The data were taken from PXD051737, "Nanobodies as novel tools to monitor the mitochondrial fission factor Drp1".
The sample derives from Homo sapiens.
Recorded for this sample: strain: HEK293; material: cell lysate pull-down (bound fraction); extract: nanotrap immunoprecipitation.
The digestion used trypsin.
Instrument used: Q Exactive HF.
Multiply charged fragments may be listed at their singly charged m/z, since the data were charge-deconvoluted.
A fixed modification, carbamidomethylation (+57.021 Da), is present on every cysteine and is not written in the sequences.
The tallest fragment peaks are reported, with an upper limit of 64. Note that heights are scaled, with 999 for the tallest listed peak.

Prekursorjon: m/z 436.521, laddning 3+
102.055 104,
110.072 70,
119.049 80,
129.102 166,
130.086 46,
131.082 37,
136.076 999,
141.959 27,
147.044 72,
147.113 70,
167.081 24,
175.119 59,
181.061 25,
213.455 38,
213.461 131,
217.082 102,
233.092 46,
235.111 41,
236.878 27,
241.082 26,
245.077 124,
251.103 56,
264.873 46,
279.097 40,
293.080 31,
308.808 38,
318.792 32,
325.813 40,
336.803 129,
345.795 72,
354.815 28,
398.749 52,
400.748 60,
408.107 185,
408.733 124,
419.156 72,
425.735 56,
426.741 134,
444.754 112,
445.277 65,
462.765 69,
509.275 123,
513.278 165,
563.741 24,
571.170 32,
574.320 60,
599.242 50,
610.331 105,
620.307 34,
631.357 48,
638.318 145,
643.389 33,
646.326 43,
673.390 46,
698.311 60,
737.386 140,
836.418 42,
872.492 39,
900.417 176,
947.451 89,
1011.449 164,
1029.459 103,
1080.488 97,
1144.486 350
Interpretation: YDEM(diox)VESM(ox)KK
Match probability: 90%
Chemical formula: C53H86N12O22S2; Measured neutral mass: 1306.541 Da
Peak annotations: 136.076: immonium Y, 1144.486: y9, 408.107: int DEM(diox), 900.417: y7, 129.102: y1-H2O, 1011.449: y8-H2O, 638.318: y5, 737.386: y6, 245.077: int DE, 509.275: y4, 102.055: immonium E, 1029.459: y8, 217.082: int ES, 1080.488: y9-CH4SO, 147.113: y1, 445.277: y4-CH4SO, 574.320: y5-CH4SO, 251.103: a2, 673.390: y6-CH4SO, 130.086: y1-NH3, 836.418: y7-CH4SO, 279.097: b2, 620.307: y5-H2O, 571.170: b4, 293.080: int EM(diox), 563.741: y9-H2O^2